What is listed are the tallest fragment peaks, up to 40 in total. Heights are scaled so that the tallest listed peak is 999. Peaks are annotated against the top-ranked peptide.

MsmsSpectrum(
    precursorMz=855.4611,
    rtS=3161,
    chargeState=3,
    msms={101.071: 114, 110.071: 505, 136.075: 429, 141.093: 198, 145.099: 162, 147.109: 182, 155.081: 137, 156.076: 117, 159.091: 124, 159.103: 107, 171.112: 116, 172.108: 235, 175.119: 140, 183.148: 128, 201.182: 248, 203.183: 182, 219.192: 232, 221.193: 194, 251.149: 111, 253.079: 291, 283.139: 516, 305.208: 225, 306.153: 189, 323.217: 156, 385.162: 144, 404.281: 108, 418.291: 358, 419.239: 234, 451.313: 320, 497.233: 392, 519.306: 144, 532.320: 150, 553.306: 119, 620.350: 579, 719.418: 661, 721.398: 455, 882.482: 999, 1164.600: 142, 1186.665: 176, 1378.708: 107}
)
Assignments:
ion	m/z
y5	553.306
y7 +PA	721.398
y12	1186.665
b1 +[+304.2054]-L	418.291
b3 +SD	620.350
b4 +V	719.418
b5 +Y	882.482
b8 +PGQ	1164.600
b10 +VD	1378.708
int. PG	155.081
int. LG	171.112
int. HI	251.149
int. PGQ	283.139
int. PAH	306.153
int. IPAH	419.239
int. PGQVD	497.233
int. PAHIL	532.320
Q immonium	101.071
H immonium	110.071
Y immonium	136.075
Likeliest peptide: [+304.2054]-LSDVYPGQVDPTGPIPAHILGN (90%)
Theoretical neutral mass: 2563.3589 Da; Cleavages seen: 8 of 21; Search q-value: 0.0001; Protein match: Angiotensin-converting enzyme (C7M84_002895, A0A3R7PPB7); Residues: 213-234; Organism: Penaeus vannamei; Neutral mass: 2563.361 Da; Termini: one end was not made by the enzyme; Order taken from the database: S2-D3, P6-Q8, V9-D10, P11-I15, P16-A17, H18-N22

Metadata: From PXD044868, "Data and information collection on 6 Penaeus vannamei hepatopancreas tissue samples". In terms of species, the sample is from Penaeus vannamei. Conditions of this sample: material: hepatopancreas; treatment: white spot syndrome virus infection; time: 12 h post infection. Peptides were generated by digestion with trypsin. Instrument of acquisition: Q Exactive HF.